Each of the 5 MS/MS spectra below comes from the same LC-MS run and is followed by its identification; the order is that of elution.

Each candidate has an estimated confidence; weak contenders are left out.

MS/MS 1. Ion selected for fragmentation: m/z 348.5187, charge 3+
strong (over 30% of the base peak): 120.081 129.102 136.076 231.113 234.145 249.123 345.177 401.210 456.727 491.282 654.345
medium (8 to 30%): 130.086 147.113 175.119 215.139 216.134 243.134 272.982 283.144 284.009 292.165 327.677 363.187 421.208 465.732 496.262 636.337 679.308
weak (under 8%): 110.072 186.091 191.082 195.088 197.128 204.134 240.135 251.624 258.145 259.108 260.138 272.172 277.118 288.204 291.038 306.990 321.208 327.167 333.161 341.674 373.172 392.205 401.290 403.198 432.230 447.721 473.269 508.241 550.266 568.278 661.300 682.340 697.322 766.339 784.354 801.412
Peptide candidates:
- IEFYKESK (confidence 99%)
PTMs: none
Precursor mass error: +0.7 ppm
Backbone bonds with an ion: 7 of 7
Peak annotations: 456.73 [y7-H2O++], 129.10 [y1-H2O+], 136.08 [immonium Y], 654.35 [y5+], 120.08 [immonium F], 234.15 [y2+], 249.12 [int EF-CO], 491.28 [y4+], 345.18 [y3-H2O+], 401.21 [y6++], 363.19 [y3+], 215.14 [a2+], 147.11 [y1+], 465.73 [y7++], 292.17 [int YK], 130.09 [y1-NH3+], 243.13 [b2+], 327.68 [y5++], 636.34 [y5-H2O+], 421.21 [int YKE], 216.13 [y2-H2O+], 277.12 [int EF], 473.27 [y4-H2O+], 568.28 [int EFYK], 240.14 [int KE-H2O], 259.11 [int EF-H2O], 801.41 [y6+], 403.20 [int YKE-H2O], 392.21 [y6-H2O++], 508.24 [int YKES], 258.15 [int KE]

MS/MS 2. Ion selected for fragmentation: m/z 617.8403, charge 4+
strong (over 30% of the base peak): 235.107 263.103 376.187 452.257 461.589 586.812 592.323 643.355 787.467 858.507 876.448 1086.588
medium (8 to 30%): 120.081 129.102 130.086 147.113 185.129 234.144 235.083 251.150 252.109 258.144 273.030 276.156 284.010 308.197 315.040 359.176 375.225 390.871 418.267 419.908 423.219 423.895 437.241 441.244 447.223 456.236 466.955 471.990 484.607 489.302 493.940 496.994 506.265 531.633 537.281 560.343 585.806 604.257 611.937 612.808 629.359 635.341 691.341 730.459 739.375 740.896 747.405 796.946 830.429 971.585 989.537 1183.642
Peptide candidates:
- NHSQHILKDVIPPLEQLMVEK (confidence 99%)
PTMs: none
Precursor mass error: +2.6 ppm
Backbone bonds with an ion: 15 of 20
Peak annotations: 592.32 [y10++], 876.45 [y7+], 461.59 [b12+++], 643.36 [b11++], 586.81 [b10++], 1086.59 [y9+], 493.94 [b13+++], 747.41 [y6+], 506.27 [y4+], 252.11 [b2+], 989.54 [y8+], 129.10 [y1-H2O+], 604.26 [b5+], 147.11 [y1+], 537.28 [b9++], 437.24 [int PPLE], 276.16 [y2+], 375.23 [y3+], 359.18 [b6++], 258.14 [y2-H2O+], 830.43 [b7+], 1183.64 [y10+], 130.09 [y1-NH3+], 796.95 [b14++], 531.63 [b14+++], 308.20 [int IPP], 235.08 [b2-NH3+]

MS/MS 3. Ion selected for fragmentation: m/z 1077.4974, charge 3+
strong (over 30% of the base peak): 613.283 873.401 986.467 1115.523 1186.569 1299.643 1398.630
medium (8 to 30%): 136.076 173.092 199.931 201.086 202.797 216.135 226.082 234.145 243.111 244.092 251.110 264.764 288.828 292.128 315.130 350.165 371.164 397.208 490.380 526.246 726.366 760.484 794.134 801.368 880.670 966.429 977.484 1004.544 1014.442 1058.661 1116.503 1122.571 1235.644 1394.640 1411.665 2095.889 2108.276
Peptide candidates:
- AENETGNMAIHMVYQNQIAELM(ox)LSEYSK (confidence 90%)
PTMs: oxidation on M22
Precursor mass error: -0.8 ppm
Backbone bonds with an ion: 13 of 27
Peak annotations: 1186.57 [y10+], 613.28 [y5+], 1299.64 [y11+], 1115.52 [y9+], 1398.63 [b13+], 873.40 [y7+], 986.47 [y8+], 966.43 [b17++], 1122.57 [y10-CH4SO+], 397.21 [y3+], 1014.44 [b18-NH3++], 726.37 [y6+], 1235.64 [y11-CH4SO+], 244.09 [int EN], 315.13 [b3+], 201.09 [b2+], 226.08 [int EN-H2O], 234.15 [y2+], 173.09 [a2+], 292.13 [int YQ], 526.25 [y4+], 243.11 [int QN], 136.08 [immonium Y], 216.14 [y2-H2O+]

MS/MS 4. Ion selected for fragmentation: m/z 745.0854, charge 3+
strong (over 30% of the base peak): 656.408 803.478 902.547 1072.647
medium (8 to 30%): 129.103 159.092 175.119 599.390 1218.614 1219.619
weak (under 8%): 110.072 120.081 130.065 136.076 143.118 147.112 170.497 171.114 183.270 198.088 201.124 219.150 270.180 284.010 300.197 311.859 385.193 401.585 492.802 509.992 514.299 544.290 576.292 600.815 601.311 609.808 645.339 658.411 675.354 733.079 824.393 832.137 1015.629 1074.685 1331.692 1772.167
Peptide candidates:
- ASKNLMSTQSLGIVFGPTLLR (confidence 90%)
PTMs: none
Precursor mass error: +1.9 ppm
Backbone bonds with an ion: 9 of 20
Peak annotations: 803.48 [y7+], 656.41 [y6+], 902.55 [y8+], 1072.65 [y10+], 599.39 [y5+], 1219.62 [b12+ iso1], 1218.61 [b12+], 175.12 [y1+], 120.08 [immonium F], 1331.69 [b13+], 300.20 [y5++], 1015.63 [y9+], 609.81 [b12++], 143.12 [int LG-CO], 645.34 [b6+], 514.30 [b5+], 270.18 [int GIV], 171.11 [int LG], 201.12 [int SL]

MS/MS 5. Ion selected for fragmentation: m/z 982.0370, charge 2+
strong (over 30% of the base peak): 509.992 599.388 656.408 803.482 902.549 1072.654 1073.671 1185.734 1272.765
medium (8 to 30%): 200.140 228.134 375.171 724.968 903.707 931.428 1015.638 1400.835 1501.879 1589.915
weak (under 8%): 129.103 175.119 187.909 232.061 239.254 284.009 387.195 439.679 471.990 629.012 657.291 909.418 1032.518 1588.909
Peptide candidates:
- NLM(ox)STQSLGIVFGPTLLR (confidence 99%)
PTMs: oxidation on M3
Precursor mass error: -0.7 ppm
Backbone bonds with an ion: 13 of 17
Peak annotations: 1072.65 [y10+], 902.55 [y8+], 803.48 [y7+], 656.41 [y6+], 1272.77 [y12+], 1185.73 [y11+], 599.39 [y5+], 1400.84 [y13+], 375.17 [b3+], 1015.64 [y9+], 228.13 [b2+], 1589.92 [y15+ iso1], 1501.88 [y14+], 200.14 [a2+], 931.43 [b9-NH3+], 1588.91 [y15+], 175.12 [y1+]

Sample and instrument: Species of origin: Homo sapiens. The digesting enzyme was trypsin. MS/MS fragmentation: HCD.